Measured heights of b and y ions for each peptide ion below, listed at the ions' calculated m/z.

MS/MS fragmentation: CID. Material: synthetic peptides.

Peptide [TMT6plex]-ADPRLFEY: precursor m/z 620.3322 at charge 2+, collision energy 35
301.2073 20 b1+
416.2343 999 b2+
529.7952 40 b7++
824.4301 859 y6+

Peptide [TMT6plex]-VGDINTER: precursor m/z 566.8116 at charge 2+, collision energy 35
175.1190 80 y1+
304.1616 20 y2+
329.2386 80 b1+
386.2601 30 b2+
405.2092 30 y3+
501.2870 999 b3+
519.2521 50 y4+
614.3711 130 b4+
632.3362 979 y5+
728.4140 150 b5+
747.3632 30 y6+
804.3846 200 y7+
829.4617 80 b6+
958.5043 270 b7+

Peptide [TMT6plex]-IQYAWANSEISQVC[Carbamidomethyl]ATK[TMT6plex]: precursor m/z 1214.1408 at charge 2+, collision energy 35
343.2543 54 b1+
376.2757 174 y1+
471.3128 521 b2+
477.3234 261 y2+
548.3605 261 y3+
632.8420 65 y9++
634.3762 565 b3+
676.3581 11 y10++
705.4133 999 b4+
708.3912 543 y4+
768.8981 43 y12++
807.4596 261 y5+
861.9377 54 y13++
891.4926 619 b5+
897.4563 87 y14++
935.5182 315 y6+
962.5297 586 b6+
978.9880 141 y15++
1022.5502 890 y7+
1076.5726 391 b7+
1135.6343 543 y8+
1163.6046 510 b8+
1264.6769 195 y9+
1292.6472 510 b9+
1351.7089 456 y10+
1405.7313 423 b10+
1465.7518 456 y11+
1492.7633 174 b11+
1536.7889 760 y12+
1620.8219 119 b12+
1719.8904 206 b13+
1722.8683 369 y13+
1793.9054 217 y14+
1879.9210 109 b14+
1950.9581 11 b15+
1956.9686 282 y15+

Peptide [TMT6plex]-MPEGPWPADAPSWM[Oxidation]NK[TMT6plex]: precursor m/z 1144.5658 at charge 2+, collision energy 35
361.2107 97 b1+
490.3187 32 y2+
587.3060 193 b3+
644.3275 64 b4+
851.4164 97 y13++
927.4596 258 b6+
964.4641 354 y15++
1007.5182 193 y6+
1078.5553 677 y7+
1095.5494 64 b8+
1193.5823 64 y8+
1210.5764 999 b9+
1281.6135 193 b10+
1361.6721 258 y10+
1644.8042 32 y12+
1701.8257 97 y13+
1927.9210 97 y15+

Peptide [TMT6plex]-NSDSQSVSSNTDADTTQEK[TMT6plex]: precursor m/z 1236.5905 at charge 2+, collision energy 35
376.2757 110 y1+
431.2452 40 b2+
505.3183 90 y2+
546.2721 669 b3+
633.3769 190 y3+
734.4246 110 y4+
761.3627 190 b5+
835.4723 889 y5+
848.3947 280 b6+
920.4421 30 y15++
947.4631 380 b7+
950.4992 170 y6+
1021.5363 999 y7+
1034.4952 180 b8+
1121.5272 80 b9+
1136.5632 130 y8+
1336.6178 60 b11+
1351.6538 130 y10+
1438.6859 190 y11+
1451.6448 779 b12+
1522.6819 100 b13+
1525.7179 589 y12+
1624.7864 100 y13+
1637.7089 579 b14+
1711.8184 170 y14+
1738.7565 50 b15+
1839.8770 60 y15+
1926.9089 420 y16+
1967.8628 40 b17+